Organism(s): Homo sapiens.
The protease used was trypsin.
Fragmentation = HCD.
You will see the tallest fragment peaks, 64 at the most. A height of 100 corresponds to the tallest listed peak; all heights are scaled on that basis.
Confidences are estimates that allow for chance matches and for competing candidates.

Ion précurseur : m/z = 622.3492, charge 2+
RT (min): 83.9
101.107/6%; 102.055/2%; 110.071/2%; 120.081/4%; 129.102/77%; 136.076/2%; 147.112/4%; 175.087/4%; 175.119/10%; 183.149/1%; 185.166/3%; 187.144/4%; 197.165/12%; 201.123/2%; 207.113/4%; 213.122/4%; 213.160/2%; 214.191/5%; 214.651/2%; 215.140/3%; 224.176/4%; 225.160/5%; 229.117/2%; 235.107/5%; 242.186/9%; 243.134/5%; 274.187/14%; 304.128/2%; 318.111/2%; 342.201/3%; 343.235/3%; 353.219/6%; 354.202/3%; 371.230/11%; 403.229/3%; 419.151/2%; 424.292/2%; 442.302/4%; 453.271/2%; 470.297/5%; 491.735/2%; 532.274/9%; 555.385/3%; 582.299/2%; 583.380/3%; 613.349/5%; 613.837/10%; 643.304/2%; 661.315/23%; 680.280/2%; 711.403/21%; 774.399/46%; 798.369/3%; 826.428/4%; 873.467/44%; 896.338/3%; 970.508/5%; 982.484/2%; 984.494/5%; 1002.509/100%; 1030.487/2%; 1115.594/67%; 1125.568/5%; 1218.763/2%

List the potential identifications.
1. KLEVLEEEVR [confident]

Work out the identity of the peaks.
1002.509 is y8, 1115.594 is y9, 774.399 is y6, 873.467 is y7, 661.315 is y5, 274.187 is y2, 371.230 is b3, 175.119 is y1, 613.837 is parent-NH3++, 532.274 is y4, 242.186 is b2, 101.107 is a1, 353.219 is b3-H2O, 984.494 is y8-H2O, 243.134 is LE internal, 470.297 is b4, 225.160 is b2-NH3, 970.508 is b8, 214.191 is a2, 442.302 is a4, 224.176 is b2-H2O, 215.140 is LE-CO internal, 185.166 is VL-CO internal, 403.229 is y3, 354.202 is b3-NH3, 342.201 is LEV internal, 583.380 is b5, 343.235 is a3, 555.385 is a5, 102.055 is Imm-E, 213.160 is VL internal, 643.304 is y5-H2O, 453.271 is b4-NH3, 201.123 is EV-CO internal, 229.117 is EV internal